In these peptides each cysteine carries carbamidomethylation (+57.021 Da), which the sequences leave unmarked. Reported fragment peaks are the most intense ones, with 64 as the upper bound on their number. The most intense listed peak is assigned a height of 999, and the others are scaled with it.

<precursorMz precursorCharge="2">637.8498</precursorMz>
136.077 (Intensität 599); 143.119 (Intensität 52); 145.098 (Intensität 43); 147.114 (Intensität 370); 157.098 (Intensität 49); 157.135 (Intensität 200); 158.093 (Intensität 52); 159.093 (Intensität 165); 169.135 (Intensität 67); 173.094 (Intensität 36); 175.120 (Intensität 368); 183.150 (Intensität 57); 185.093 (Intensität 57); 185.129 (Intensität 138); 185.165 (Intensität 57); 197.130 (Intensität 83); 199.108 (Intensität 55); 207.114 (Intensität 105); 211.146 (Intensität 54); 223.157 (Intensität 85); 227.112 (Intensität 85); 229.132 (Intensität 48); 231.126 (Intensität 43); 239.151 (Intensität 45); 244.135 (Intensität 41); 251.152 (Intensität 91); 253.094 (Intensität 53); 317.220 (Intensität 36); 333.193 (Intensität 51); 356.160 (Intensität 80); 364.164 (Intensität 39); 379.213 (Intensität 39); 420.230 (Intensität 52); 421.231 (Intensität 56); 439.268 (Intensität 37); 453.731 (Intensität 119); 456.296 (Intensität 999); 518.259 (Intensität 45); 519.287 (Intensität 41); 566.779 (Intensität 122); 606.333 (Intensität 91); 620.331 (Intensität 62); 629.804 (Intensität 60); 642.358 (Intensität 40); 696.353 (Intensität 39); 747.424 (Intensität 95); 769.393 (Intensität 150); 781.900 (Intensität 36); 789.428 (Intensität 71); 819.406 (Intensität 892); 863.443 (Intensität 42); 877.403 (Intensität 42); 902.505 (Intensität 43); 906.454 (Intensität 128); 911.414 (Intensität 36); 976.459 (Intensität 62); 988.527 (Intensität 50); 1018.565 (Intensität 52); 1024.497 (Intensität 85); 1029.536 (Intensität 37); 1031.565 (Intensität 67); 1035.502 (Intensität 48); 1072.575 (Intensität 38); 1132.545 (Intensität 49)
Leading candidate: SRELFADPIAR [0.99]
Modified residues: none
Elemental formula: C56H91N17O17
Matched intensity: 40%
Backbone bonds with an ion: 7 of 10
Fragment annotation:
136.077 (Intensität 599) (none); 143.119 (Intensität 52) (none); 145.098 (Intensität 43) (none); 147.114 (Intensität 370) (none); 157.098 (Intensität 49) (none); 157.135 (Intensität 200) (none); 158.093 (Intensität 52) (y(1)-NH3); 159.093 (Intensität 165) (none); 169.135 (Intensität 67) (none); 173.094 (Intensität 36) (none); 175.120 (Intensität 368) (y(1)); 183.150 (Intensität 57) (none); 185.093 (Intensität 57) (none); 185.129 (Intensität 138) (none); 185.165 (Intensität 57) (none); 197.130 (Intensität 83) (none); 199.108 (Intensität 55) (none); 207.114 (Intensität 105) (none); 211.146 (Intensität 54) (none); 223.157 (Intensität 85) (none); 227.112 (Intensität 85) (b(2)-NH3); 229.132 (Intensität 48) (y(2)-NH3); 231.126 (Intensität 43) (none); 239.151 (Intensität 45) (none); 244.135 (Intensität 41) (none); 251.152 (Intensität 91) (none); 253.094 (Intensität 53) (none); 317.220 (Intensität 36) (none); 333.193 (Intensität 51) (none); 356.160 (Intensität 80) (b(3)-NH3); 364.164 (Intensität 39) (none); 379.213 (Intensität 39) (none); 420.230 (Intensität 52) (none); 421.231 (Intensität 56) (none); 439.268 (Intensität 37) (y(4)-NH3); 453.731 (Intensität 119) (none); 456.296 (Intensität 999) (y(4)); 518.259 (Intensität 45) (none); 519.287 (Intensität 41) (none); 566.779 (Intensität 122) (none); 606.333 (Intensität 91) (none); 620.331 (Intensität 62) (none); 629.804 (Intensität 60) (none); 642.358 (Intensität 40) (y(6)); 696.353 (Intensität 39) (none); 747.424 (Intensität 95) (none); 769.393 (Intensität 150) (none); 781.900 (Intensität 36) (none); 789.428 (Intensität 71) (y(7)); 819.406 (Intensität 892) (b(7)); 863.443 (Intensität 42) (none); 877.403 (Intensität 42) (none); 902.505 (Intensität 43) (y(8)); 906.454 (Intensität 128) (none); 911.414 (Intensität 36) (none); 976.459 (Intensität 62) (none); 988.527 (Intensität 50) (none); 1018.565 (Intensität 52) (none); 1024.497 (Intensität 85) (none); 1029.536 (Intensität 37) (b(9)); 1031.565 (Intensität 67) (y(9)); 1035.502 (Intensität 48) (none); 1072.575 (Intensität 38) (none); 1132.545 (Intensität 49) (none)

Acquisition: Sample origin: Bombyx mori. Cryo-milled whole animals lysed in LDS/DTT, short NuPAGE gel run, in-gel trypsin digestion, C18 StageTips; 50 cm C18 nanoLC, Orbitrap Exploris 480, positive mode, top-20 DDA; MaxQuant LFQ. Recorded for this sample: material: whole animal; time: egg, freshly laid (white); stage: egg. Protein cleavage by trypsin. Mass spectrometer: Orbitrap Exploris 480. Fragmentation method: HCD.